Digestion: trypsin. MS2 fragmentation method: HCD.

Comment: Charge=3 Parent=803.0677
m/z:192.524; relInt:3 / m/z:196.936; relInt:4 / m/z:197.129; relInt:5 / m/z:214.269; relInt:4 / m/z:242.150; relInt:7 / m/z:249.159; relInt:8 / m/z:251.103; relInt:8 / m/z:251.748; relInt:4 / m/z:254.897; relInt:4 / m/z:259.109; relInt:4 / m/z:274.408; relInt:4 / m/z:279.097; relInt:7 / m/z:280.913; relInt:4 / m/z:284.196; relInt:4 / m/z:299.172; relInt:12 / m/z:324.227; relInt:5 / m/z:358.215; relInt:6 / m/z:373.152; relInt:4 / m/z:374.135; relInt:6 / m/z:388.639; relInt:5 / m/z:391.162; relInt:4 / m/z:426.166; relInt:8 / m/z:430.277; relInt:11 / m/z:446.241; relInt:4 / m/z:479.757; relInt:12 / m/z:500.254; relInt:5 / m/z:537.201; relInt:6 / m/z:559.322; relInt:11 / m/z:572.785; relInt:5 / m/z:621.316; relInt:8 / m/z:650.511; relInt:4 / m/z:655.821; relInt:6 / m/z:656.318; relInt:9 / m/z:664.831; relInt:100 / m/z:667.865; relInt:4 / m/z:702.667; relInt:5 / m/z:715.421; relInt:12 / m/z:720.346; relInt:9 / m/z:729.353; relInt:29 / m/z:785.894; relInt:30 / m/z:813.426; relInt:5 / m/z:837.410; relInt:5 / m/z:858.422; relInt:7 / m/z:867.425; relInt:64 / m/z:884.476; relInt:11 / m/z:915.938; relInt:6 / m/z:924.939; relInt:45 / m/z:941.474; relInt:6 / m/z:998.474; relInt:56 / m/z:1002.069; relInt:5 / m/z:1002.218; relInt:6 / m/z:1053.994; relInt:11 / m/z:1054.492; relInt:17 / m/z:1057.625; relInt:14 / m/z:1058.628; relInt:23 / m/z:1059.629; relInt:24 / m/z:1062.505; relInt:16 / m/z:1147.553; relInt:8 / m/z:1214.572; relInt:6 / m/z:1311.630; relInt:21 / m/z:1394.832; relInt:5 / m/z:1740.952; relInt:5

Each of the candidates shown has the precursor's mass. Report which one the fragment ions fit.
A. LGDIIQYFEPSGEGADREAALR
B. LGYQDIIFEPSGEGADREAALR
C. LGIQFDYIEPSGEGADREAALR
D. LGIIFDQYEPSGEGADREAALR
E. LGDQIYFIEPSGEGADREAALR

Choice C, LGIQFDYIEPSGEGADREAALR. Matched b and y ions per candidate: 10 for A, 10 for B, 16 for C, 12 for D and 12 for E.

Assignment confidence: confident, 99%
Assignments:
242.150 int IQ
251.103 int DY-CO
279.097 int DY
284.196 b3
299.172 int GIQ
358.215 y6++
391.162 int QFD
426.166 int FDY
430.277 y4
446.241 int GIQF
479.757 y9++
559.322 b5
572.785 y11++
655.821 y13-H2O++
656.318 y13-NH3++
664.831 y13++
715.421 y6
720.346 y14-H2O++
729.353 y14++
785.894 y15++
813.426 y7-NH3
837.410 b7
858.422 y16-H2O++
867.425 y16++
915.938 b17-H2O++
924.939 b17++
941.474 y9-NH3
998.474 y18++
1053.994 y19-NH3++
1054.492 y19-NH3++ isotope
1062.505 y19++
1147.553 y21++
1214.572 y12-NH3
1311.630 y13-NH3